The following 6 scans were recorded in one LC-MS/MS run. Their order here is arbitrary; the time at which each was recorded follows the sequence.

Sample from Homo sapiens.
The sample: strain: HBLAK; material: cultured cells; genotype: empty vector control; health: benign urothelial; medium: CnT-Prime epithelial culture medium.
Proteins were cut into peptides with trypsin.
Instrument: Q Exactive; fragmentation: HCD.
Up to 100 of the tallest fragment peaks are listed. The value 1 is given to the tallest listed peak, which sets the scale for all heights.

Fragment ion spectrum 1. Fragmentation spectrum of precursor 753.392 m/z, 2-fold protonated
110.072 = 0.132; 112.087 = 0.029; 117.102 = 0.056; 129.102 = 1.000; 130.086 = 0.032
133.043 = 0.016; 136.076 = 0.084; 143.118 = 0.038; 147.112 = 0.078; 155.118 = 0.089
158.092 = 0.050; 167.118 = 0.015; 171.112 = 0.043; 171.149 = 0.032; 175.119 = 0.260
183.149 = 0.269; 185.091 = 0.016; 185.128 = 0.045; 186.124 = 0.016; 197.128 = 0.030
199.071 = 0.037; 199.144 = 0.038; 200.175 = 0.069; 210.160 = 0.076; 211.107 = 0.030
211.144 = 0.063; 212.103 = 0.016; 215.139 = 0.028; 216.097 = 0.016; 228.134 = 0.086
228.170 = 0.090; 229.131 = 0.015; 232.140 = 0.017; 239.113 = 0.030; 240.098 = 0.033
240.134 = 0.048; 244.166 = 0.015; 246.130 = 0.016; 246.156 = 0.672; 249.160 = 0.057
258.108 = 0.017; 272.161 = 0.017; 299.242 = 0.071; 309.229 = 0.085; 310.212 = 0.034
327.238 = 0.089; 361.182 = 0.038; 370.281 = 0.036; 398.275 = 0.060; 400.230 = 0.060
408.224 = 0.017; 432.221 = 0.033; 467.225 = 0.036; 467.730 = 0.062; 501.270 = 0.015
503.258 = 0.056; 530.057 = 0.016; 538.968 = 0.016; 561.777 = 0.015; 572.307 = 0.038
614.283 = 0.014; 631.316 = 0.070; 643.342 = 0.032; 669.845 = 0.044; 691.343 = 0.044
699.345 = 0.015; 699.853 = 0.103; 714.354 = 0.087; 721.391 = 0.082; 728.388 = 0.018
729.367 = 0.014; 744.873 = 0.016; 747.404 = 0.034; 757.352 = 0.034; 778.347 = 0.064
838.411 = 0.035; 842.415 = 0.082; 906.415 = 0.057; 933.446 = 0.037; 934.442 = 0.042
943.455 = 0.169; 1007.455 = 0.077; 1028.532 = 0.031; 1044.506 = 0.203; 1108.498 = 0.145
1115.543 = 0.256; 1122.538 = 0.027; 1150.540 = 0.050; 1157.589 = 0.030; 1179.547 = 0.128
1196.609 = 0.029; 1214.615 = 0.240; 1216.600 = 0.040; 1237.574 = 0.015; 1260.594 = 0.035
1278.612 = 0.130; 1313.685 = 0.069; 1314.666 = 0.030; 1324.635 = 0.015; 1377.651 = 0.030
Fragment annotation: 175.119 is y1+, 246.156 is y2+, 361.182 is y3+, 432.221 is y4+, 503.258 is y5+, 631.316 is y6+, 778.347 is y7+, 906.415 is y8+, 1007.455 is y9+, 1108.498 is y10+, 1179.547 is y11+, 1278.612 is y12+, 228.170 is b2+, 327.238 is b3+, 398.275 is b4+, 158.092 is y1-NH3+, 229.131 is y2-NH3+, 614.283 is y6-NH3+, 714.354 is y7-CH4SO+, 842.415 is y8-CH4SO+, 943.455 is y9-CH4SO+, 1044.506 is y10-CH4SO+, 1115.543 is y11-CH4SO+, 1214.615 is y12-CH4SO+, 1260.594 is y12-H2O+, 1313.685 is y13-CH4SO+, 210.160 is b2-H2O+, 211.144 is b2-NH3+, 309.229 is b3-H2O+, 310.212 is b3-NH3+, 200.175 is a2+, 299.242 is a3+, 370.281 is a4+, 721.391 is precursor-CH4SO++, 744.873 is precursor-NH3++, 258.108 is int. AAD, 272.161 is int. VAT, 112.087 is immonium R-NH3
Hits:
1. KVVATTQM[+15.9949]QAADAR: secure, 99%
Elution time: 17.6 minutes

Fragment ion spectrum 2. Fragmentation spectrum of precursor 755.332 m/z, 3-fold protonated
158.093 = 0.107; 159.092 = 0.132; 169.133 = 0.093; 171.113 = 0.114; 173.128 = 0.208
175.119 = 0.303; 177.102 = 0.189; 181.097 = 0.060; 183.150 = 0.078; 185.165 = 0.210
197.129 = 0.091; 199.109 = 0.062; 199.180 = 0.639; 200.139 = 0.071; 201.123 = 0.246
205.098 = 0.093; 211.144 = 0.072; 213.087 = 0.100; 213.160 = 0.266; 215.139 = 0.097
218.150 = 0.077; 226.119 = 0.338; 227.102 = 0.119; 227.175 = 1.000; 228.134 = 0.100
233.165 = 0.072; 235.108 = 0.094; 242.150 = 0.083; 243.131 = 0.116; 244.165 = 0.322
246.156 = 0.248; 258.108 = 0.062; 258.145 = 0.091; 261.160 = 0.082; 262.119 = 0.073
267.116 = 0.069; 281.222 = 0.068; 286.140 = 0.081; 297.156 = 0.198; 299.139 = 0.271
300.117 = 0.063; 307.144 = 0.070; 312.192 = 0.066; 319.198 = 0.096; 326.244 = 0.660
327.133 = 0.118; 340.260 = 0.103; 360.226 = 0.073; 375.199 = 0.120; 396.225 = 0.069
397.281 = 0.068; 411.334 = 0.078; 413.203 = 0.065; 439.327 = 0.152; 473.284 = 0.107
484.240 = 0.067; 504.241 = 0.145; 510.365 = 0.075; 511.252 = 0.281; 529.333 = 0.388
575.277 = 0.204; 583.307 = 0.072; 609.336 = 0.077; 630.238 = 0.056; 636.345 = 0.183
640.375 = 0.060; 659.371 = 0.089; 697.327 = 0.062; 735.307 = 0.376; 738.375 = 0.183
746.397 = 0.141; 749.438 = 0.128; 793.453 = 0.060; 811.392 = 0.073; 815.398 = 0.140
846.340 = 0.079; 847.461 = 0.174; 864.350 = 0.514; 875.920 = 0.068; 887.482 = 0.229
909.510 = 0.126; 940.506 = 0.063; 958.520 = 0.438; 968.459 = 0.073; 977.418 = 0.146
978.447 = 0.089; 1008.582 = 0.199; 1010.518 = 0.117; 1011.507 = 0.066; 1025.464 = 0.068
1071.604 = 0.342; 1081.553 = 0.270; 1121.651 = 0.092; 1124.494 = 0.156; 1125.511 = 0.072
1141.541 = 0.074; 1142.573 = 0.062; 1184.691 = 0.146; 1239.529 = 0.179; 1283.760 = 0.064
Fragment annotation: 175.119 is y1+, 246.156 is y2+, 375.199 is y3+, 504.241 is y4+, 575.277 is y5+, 735.307 is y6+, 864.350 is y7+, 1124.494 is y9+, 1239.529 is y10+, 327.133 is b2+, 630.238 is b5+, 1025.464 is b9+, 158.093 is y1-NH3+, 846.340 is y7-H2O+, 299.139 is a2+
Hits:
1. YYSSEPQAVDFLEC[+57.0215]AEEAR: secure, 99%
Elution time: 87.3 minutes

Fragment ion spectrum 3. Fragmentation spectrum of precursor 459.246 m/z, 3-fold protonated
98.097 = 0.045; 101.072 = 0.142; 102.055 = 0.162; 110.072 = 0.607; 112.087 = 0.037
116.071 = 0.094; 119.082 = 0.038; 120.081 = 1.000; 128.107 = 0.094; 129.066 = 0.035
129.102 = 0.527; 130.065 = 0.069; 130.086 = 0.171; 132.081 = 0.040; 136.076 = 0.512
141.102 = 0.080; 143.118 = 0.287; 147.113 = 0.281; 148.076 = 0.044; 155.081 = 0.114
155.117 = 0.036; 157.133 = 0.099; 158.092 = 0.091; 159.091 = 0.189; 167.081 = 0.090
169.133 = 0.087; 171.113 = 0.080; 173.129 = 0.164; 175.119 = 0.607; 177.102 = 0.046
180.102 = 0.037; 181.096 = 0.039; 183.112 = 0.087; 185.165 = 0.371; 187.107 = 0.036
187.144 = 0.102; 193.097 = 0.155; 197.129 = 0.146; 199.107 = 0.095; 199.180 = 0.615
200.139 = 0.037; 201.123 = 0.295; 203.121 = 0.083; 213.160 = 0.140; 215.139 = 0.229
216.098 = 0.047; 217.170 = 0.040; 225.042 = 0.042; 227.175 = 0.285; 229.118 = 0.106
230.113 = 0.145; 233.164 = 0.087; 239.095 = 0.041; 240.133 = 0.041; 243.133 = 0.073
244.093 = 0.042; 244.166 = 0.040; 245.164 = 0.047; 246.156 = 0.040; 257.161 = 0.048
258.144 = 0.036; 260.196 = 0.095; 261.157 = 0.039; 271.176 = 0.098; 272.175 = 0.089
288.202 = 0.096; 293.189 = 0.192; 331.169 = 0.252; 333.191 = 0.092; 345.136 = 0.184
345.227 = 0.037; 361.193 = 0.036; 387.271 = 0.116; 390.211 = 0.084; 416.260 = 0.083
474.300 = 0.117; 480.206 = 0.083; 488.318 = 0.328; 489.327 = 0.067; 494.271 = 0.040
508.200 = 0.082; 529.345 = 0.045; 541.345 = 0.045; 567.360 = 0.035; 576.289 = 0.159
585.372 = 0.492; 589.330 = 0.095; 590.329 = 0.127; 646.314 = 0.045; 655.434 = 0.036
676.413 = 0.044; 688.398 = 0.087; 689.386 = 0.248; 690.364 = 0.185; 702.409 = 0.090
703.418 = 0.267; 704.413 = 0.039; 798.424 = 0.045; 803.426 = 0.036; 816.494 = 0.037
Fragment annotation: 175.119 is y1+, 387.271 is y3+, 488.318 is y4+, 585.372 is y5+, 293.189 is y5++, 230.113 is b2+, 345.136 is b3+, 508.200 is b4+, 158.092 is y1-NH3+, 257.161 is y2-NH3+, 567.360 is y5-H2O+, 480.206 is a4+, 101.072 is immonium Q, 112.087 is immonium R-NH3, 136.076 is immonium Y
Hits:
1. TQDYPSVPTLVR: secure, 99%
Elution time: 52.9 minutes

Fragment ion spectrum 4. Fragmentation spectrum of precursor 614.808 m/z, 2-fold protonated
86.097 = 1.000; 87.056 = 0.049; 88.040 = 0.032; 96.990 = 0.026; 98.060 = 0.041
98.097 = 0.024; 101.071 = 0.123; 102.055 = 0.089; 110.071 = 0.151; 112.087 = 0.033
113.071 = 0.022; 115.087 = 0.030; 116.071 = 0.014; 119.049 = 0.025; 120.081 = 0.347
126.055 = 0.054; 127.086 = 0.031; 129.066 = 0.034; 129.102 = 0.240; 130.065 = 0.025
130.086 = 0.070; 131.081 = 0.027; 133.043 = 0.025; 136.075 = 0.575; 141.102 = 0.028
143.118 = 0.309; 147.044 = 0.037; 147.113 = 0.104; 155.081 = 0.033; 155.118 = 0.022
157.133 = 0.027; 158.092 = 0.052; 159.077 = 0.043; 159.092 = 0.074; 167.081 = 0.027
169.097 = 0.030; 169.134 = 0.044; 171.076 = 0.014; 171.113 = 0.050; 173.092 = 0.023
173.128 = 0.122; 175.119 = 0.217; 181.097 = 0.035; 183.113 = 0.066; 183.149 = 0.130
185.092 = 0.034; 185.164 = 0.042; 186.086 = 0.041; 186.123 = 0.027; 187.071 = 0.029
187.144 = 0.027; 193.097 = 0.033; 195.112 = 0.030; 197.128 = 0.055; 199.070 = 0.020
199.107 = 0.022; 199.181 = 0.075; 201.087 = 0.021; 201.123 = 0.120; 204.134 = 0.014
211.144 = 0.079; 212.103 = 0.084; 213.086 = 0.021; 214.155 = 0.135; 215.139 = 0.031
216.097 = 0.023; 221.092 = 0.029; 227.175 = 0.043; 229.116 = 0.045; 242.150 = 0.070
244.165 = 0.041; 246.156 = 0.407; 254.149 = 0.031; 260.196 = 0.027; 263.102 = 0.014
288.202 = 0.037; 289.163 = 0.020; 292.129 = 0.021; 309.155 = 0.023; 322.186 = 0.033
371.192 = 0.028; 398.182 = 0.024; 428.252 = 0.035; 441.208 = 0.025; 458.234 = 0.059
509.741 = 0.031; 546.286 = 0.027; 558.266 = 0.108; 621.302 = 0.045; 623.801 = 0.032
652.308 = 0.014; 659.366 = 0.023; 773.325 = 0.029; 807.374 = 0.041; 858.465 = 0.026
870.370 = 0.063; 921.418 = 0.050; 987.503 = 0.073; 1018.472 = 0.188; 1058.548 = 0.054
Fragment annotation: 175.119 is y1+, 246.156 is y2+, 458.234 is y4+, 621.302 is y5+, 807.374 is y6+, 921.418 is y7+, 1018.472 is y8+, 509.741 is y8++, 558.266 is y9++, 211.144 is b2+, 158.092 is y1-NH3+, 441.208 is y4-NH3+, 183.149 is a2+, 159.077 is int. DA-CO, 185.092 is int. PD-CO, 187.071 is int. DA, 195.112 is int. PP, 212.103 is int. PN, 213.086 is int. PD, 309.155 is int. PPN, 398.182 is int. PNW, 773.325 is int. PNWYPD, 86.097 is immonium L/I, 87.056 is immonium N, 88.040 is immonium D, 112.087 is immonium R-NH3, 136.075 is immonium Y, 159.092 is immonium W
Hits:
1. IPPNWYPDAR: secure, 99%
Elution time: 38.4 minutes

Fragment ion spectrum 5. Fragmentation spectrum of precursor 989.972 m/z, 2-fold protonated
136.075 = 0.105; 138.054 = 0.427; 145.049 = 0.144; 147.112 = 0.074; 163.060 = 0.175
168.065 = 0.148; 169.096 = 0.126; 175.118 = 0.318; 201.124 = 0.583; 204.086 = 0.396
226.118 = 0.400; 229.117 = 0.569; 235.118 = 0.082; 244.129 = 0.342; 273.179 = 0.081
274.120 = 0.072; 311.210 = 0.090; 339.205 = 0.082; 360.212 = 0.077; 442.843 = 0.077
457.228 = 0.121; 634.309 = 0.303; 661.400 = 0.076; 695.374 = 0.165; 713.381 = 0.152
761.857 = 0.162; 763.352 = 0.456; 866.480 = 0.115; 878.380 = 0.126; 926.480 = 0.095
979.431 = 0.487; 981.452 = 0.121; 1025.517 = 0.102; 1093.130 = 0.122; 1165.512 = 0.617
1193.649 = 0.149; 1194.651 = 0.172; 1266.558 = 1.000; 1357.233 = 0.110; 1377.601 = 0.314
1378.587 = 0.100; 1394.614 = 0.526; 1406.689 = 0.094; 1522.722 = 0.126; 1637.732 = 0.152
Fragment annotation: 175.118 is y1+, 634.309 is y6+, 763.352 is y7+, 878.380 is y8+, 979.431 is y9+, 1165.512 is y10+, 1266.558 is y11+, 1394.614 is y12+, 1522.722 is y13+, 761.857 is y13++, 1637.732 is y14+, 229.117 is b2+, 457.228 is b4+, 713.381 is b6+, 1377.601 is y12-NH3+, 695.374 is b6-H2O+, 201.124 is a2+, 981.452 is precursor-NH3++, 244.129 is int. DK
Hits:
1. DLIDKQTWTDEGSVSER: secure, 99%
Elution time: 42.9 minutes

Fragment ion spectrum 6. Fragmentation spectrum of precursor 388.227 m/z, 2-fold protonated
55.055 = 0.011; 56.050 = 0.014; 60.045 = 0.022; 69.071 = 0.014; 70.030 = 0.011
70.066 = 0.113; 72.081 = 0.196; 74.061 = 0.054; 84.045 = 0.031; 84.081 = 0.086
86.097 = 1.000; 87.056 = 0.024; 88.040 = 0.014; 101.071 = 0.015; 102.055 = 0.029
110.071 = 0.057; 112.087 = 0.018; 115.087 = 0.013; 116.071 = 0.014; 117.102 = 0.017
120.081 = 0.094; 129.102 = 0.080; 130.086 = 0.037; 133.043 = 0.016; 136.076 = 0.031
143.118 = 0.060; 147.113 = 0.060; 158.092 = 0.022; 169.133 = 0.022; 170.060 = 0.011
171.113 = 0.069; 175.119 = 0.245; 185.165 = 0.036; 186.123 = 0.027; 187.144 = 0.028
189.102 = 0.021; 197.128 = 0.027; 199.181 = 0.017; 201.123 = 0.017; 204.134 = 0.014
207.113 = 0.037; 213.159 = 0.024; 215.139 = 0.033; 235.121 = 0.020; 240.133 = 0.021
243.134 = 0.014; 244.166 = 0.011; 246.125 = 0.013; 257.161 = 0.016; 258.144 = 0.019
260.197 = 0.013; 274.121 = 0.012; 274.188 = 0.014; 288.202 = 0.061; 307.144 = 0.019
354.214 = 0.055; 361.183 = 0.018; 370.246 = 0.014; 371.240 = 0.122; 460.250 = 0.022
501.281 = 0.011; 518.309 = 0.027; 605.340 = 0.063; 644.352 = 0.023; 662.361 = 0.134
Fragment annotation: 175.119 is y1+, 274.188 is y2+, 371.240 is y3+, 518.309 is y4+, 605.340 is y5+, 662.361 is y6+, 171.113 is b2+, 258.144 is b3+, 158.092 is y1-NH3+, 257.161 is y2-NH3+, 354.214 is y3-NH3+, 501.281 is y4-NH3+, 644.352 is y6-H2O+, 240.133 is b3-H2O+, 143.118 is a2+, 169.133 is int. PV-CO, 197.128 is int. PV, 60.045 is immonium S, 70.066 is immonium P, 72.081 is immonium V, 86.097 is immonium L/I, 112.087 is immonium R-NH3, 120.081 is immonium F
Hits:
1. LGSFPVR: secure, 99%
Elution time: 24.6 minutes